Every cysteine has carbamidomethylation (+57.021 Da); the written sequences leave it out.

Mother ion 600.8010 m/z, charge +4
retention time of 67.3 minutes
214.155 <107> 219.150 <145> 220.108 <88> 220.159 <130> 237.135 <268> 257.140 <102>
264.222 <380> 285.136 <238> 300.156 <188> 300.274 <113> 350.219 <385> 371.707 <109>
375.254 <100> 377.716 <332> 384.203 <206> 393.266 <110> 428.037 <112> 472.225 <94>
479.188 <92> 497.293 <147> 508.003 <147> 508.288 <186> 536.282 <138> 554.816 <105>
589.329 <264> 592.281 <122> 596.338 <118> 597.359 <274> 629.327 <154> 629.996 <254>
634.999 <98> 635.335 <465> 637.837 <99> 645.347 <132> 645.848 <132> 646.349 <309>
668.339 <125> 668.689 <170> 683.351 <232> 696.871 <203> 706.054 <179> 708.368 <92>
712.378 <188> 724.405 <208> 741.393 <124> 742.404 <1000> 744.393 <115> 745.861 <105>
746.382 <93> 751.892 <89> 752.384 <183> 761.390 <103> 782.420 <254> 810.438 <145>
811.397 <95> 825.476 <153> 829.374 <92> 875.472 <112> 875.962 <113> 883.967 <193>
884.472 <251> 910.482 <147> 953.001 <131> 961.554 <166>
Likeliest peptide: GELVHFVQTNS[+79.9663]FSK[+4.0251]PHDELK[+4.0251], probable, 95%
Mods: phosphorylation on S11, a SILAC label on K14 and a SILAC label on K20
Monoisotopic mass: 2399.1762 Da
Precursor error: -0.6 ppm
Share of listed intensity explained: 53%
Backbone bonds with an ion: 12 of 19
Protein match: CDK5 regulatory subunit-associated protein 2 (CDK5RAP2, Q96SN8)
Taxon: Homo sapiens
Peak annotations: 264.222 y2 | 393.266 y3 | 508.288 y4 | 645.347 y5 | 742.404 y6 | 371.707 y6(2+) | 961.554 y8 | 554.816 y9(2+) | 745.861 y12(2+) | 300.156 b3 | 536.282 b5 | 683.351 b6 | 782.420 b7 | 910.482 b8 | 375.254 y3-18 | 589.329 y10-98(2+) | 646.349 y11-98(2+) | 696.871 y12-98(2+) | 810.438 y14-98(2+) | 883.967 y15-98(2+) | 220.159 internal-SK[+4.0251] | 237.135 internal-VH | 257.140 internal-HF-28 | 285.136 internal-HF | 350.219 internal-LVH | 384.203 internal-VHF | 479.188 internal-PHDE | 884.472 y15-98(2+) isotope

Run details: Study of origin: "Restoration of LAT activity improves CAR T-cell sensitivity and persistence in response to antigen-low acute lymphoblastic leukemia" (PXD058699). Sample source (organism): Homo sapiens. The sample: strain: Jurkat (CD22BBz CAR clone) co-incubated with NALM6; material: cells; time: 15 min co-incubation; extract: phosphopeptides (TiO2 and Fe-NTA enrichment); fraction: high pH fraction 5. Proteolysis was carried out with trypsin. MS instrument: Q Exactive HF-X | fragmentation: HCD.